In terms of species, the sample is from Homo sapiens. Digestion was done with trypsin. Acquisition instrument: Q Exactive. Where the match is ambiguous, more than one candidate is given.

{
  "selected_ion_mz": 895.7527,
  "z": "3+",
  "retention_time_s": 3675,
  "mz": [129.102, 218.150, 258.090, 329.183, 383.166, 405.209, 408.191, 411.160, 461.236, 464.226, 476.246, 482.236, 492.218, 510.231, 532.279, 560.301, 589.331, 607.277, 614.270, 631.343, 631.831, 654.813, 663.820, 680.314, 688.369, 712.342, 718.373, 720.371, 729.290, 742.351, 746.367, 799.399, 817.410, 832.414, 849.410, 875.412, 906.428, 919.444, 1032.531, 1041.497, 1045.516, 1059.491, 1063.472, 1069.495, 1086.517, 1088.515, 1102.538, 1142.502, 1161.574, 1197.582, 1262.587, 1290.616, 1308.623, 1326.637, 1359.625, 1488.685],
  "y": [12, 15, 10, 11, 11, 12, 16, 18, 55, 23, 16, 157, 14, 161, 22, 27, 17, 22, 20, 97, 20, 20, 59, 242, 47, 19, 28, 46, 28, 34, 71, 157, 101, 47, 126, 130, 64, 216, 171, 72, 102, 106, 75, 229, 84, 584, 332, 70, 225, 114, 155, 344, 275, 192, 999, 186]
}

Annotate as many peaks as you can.
ion	m/z
y13	1359.625
y20++	1088.515
y11	1102.538
b12-H2O	1308.623
y13++	680.314
b10	1069.495
b12	1326.637
b5	510.231
a5	482.236
y8	875.412
b8	849.410
b11	1197.582
y10	1045.516
y6	631.343
b20++	1063.472
a10	1041.497
y7	746.367
b9	906.428
b12++	663.820
y4	461.236
int(PLEGYK)	688.369
b7	720.371
y5	560.301
b6	607.277
b12-H2O++	654.813
b13++	712.342
int(TDGH)	411.160
y2	218.150
b5-H2O	492.218
y1-H2O	129.102
y3-H2O	329.183
int(PC(cam))	258.090

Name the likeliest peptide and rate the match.
VTDGHPLEGYKEPC(cam)GGLEDAVNEAK, probability 99%

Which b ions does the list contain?
b5, b6, b7, b8, b9, b10, b11, b12, b13 and b20.

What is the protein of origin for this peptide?
Collagen alpha-1(VI) chain (COL6A1, P12109), residues 156 to 180.

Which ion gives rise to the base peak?
The ion y13 accounts for m/z 1359.625: the last 13 residues (PCGGLEDAVNEAK), charge 1+.